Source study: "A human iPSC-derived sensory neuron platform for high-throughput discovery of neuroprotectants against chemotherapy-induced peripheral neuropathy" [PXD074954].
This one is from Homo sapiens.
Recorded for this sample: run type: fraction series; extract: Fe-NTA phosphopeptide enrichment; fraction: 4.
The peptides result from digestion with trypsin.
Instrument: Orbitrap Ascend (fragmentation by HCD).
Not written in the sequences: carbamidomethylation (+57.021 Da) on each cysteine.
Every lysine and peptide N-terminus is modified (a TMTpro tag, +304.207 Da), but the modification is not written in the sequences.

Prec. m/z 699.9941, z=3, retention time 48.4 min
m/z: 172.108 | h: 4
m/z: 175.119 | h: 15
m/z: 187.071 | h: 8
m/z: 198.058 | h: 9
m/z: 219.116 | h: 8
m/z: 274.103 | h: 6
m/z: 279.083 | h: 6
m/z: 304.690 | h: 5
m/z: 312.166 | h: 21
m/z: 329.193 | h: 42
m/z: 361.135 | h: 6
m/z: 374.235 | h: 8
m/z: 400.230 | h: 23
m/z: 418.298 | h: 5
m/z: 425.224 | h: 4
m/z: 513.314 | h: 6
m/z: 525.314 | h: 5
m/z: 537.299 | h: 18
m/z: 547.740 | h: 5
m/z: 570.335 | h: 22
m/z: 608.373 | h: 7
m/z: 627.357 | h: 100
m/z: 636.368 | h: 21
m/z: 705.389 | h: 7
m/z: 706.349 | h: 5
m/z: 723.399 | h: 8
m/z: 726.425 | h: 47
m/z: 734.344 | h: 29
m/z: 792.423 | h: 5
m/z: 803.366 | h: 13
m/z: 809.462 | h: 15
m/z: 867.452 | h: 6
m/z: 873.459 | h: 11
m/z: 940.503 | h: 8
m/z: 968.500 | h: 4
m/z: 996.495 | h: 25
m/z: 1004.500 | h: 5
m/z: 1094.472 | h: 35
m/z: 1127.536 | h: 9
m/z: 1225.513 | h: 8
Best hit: S[Phospho]YVSSGEMM[Oxidation]VGGLAPGR (confident)
Modified residues: phosphorylation on S1 and oxidation on M9
Cleavages seen: 10 of 16
Organism: Homo sapiens
Order not fixed by the main ion series: S1-V3, S4-E7, P15-G16
Assigned peaks: 627.357 y7 | 726.425 y8 | 329.193 y3 | 1094.472 b7 | 734.344 b3 | 996.495 b7-98 | 400.230 y4 | 570.335 y6 | 312.166 y3-17 | 636.368 b3-98 | 537.299 b2-98 | 809.462 y9-64 | 175.119 y1 | 803.366 b4-18 | 873.459 y9 | 1127.536 b8-98 | 187.071 internal GE | 940.503 y10-64 | 723.399 b4-98 | 1225.513 b8 | 361.135 internal SSGE | 279.083 internal MM[Oxidation] | 513.314 y5 | 274.103 internal SGE | 867.452 b6-98 | 706.349 a3 | 1004.500 y10